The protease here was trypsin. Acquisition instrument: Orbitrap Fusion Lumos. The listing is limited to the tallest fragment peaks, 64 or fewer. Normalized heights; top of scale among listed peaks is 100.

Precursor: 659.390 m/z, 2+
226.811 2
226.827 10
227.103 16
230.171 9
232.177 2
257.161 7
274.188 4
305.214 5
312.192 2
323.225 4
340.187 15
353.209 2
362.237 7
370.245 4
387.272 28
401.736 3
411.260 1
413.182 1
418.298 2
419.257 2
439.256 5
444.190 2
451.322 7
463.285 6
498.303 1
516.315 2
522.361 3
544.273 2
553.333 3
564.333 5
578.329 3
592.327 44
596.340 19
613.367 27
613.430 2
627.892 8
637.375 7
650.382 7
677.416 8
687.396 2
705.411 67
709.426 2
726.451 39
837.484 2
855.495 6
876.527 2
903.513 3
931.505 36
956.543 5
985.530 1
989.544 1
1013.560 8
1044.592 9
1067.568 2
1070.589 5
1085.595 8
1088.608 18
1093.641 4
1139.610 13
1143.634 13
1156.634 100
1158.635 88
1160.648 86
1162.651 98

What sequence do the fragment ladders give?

The neutral mass is 1316.765 Da for the 2+ precursor at m/z 659.390.

The y ladder begins at 19.018 (water plus a proton) and is read from the C-terminus:
y2 274.188: +255.170 = a gap that fits R + V (order open)
y3 387.272: +113.084 = L/I
y4 516.315: +129.043 = E
y5 613.367: +97.052 = P
y6 726.451: +113.084 = L/I
y7 855.495: +129.044 = E
y8 956.543: +101.048 = T
From the last y ion up to MH+: 361.23 = G with the terminal +304.21

The b ladder begins at 1.007 (a proton) and is read from the N-terminus:
b1 362.237: +361.230 = G with the terminal +304.21
b2 463.285: +101.048 = T
b3 592.327: +129.042 = E
b4 705.411: +113.084 = L/I
b6 931.505: +226.094 = a gap that fits E + P (order open)
b7 1044.592: +113.087 = L/I
From the last b ion to the whole peptide (MH+, less water): 255.17 = a gap that fits R + V (order open)

Result: (tmtpro)-GTELPEL<gap 255.170>, incomplete where a mass is shown. L is written for L/I.

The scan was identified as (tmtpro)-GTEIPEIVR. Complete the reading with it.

255.170 Da is VR, whose residues add up to 255.170.
Whole peptide: calculated 1316.762 Da, measured 1316.765.

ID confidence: 0.99
Marked peaks:
705.411: b4+
592.327: b3+
726.451: y6+
931.505: b6+
387.272: y3+
613.367: y5+
596.340: y5-NH3+
340.187: int(EIP)
1044.592: b7+
677.416: a4+
257.161: y2-NH3+
362.237: b1+
650.382: prec-H2O++
855.495: y7+
463.285: b2+
956.543: y8+
305.214: cleaved tag
439.256: int(PEIV)
564.333: a3+
274.188: y2+
370.245: y3-NH3+
903.513: a6+
516.315: y4+
709.426: y6-NH3+
687.396: b4-H2O+
837.484: y7-H2O+
498.303: y4-H2O+